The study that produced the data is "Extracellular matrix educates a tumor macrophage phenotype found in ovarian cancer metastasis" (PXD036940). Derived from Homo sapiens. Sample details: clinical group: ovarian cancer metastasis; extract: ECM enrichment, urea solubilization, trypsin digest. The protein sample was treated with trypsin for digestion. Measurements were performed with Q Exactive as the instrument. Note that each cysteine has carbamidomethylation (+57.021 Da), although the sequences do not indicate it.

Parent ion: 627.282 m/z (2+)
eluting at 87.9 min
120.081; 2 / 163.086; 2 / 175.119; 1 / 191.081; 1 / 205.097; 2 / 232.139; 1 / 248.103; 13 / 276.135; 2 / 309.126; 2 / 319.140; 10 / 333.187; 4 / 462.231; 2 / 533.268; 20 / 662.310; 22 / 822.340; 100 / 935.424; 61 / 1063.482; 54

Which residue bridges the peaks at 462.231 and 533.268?
The spacing of 71.037 matches alanine (A), whose residue mass is 71.037.

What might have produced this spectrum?
(+43.01)-FGALCEAETGR, 0.85

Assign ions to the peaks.
120.081 imm F, 163.086 a1, 175.119 y1, 191.081 b1, 232.139 y2, 248.103 b2, 319.140 b3, 333.187 y3, 462.231 y4, 533.268 y5, 662.310 y6, 822.340 y7, 935.424 y8, 1063.482 y10

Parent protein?
Agrin (AGRN, O00468), residues 542 to 552.

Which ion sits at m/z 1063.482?
The peak at m/z 1063.482 comes from y10, that is, the last 10 residues (GALCEAETGR), charge 1+.

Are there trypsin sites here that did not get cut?
No.